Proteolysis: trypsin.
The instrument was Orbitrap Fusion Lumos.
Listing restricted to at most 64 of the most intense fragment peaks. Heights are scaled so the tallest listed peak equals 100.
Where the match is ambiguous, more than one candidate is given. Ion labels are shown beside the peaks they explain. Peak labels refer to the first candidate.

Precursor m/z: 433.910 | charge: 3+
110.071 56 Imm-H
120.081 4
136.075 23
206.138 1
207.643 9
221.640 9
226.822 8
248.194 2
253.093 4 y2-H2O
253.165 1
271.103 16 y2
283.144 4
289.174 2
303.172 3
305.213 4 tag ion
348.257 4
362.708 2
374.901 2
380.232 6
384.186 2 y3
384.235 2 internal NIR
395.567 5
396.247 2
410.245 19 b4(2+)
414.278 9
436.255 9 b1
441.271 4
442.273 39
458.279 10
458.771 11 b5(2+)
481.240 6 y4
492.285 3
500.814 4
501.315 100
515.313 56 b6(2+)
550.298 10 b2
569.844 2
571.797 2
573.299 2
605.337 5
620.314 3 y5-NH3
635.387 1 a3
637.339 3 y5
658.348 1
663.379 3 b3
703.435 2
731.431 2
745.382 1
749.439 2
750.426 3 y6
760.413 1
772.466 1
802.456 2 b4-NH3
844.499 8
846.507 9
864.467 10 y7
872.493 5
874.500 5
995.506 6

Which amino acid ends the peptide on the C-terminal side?
D, that is, aspartate.

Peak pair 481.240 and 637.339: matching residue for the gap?
The residue mass of arginine (R) is 156.101, which matches the gap of 156.099.

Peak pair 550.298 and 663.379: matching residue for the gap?
The peaks are 113.081 apart, matching leucine or isoleucine (L/I) with residue mass 113.084.

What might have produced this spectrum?
1) [TMTpro]-MNIRPLHD (prob. 0.99)

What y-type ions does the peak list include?
y2, y3, y4, y5, y6 and y7.

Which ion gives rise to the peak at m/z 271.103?
m/z 271.103 = y2; the last 2 residues (HD), charge 1+.

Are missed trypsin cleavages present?
It has none.